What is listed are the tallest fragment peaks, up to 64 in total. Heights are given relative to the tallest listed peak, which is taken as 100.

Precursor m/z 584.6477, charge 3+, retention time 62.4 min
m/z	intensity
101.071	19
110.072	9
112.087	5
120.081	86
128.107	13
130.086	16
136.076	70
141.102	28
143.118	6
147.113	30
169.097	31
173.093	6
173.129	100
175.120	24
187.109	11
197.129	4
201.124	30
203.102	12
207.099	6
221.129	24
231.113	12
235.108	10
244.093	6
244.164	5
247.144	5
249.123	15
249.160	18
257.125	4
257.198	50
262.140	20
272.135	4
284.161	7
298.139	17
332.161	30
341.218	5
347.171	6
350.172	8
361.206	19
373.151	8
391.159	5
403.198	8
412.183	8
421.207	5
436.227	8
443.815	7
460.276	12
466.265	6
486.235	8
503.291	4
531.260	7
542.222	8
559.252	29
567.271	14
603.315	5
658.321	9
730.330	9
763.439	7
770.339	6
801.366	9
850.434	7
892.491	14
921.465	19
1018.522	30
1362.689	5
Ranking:
* TVTFTAIPAENFVVDK (99%)
PTMs: none
Calculated mass: 1750.9142 Da
Precursor mass error: +4.1 ppm
Share of listed intensity explained: 49%
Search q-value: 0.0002
Protein match: BIG2 domain-containing protein (HMPREF9195_01118, A0AA87TEW6)
Position in protein: 163-178
Observed mass: 1750.921 Da
Stretches of unproven order: T1-V2, T3-I7, E10-F12
Explained peaks: [(120.08, "F immonium"), (130.09, "y1-NH3"), (147.11, "y1"), (173.13, "a2"), (201.12, "b2"), (262.14, "y2"), (284.16, "b3-H2O"), (298.14, "PAE internal"), (332.16, "TFT-H2O internal"), (350.17, "TFT internal"), (361.21, "y3"), (373.15, "ENF-H2O internal"), (391.16, "ENF internal"), (412.18, "PAEN internal"), (421.21, "TFTA internal"), (460.28, "y4"), (559.25, "PAENF internal"), (603.32, "b6-H2O"), (658.32, "PAENFV internal"), (850.43, "y7"), (921.47, "y8"), (1018.52, "y9")]

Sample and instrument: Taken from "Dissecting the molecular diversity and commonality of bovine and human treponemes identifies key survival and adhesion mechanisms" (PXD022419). Recorded for this sample: material: cell pellet. Digestion protease: trypsin. Spectra were acquired on Q Exactive.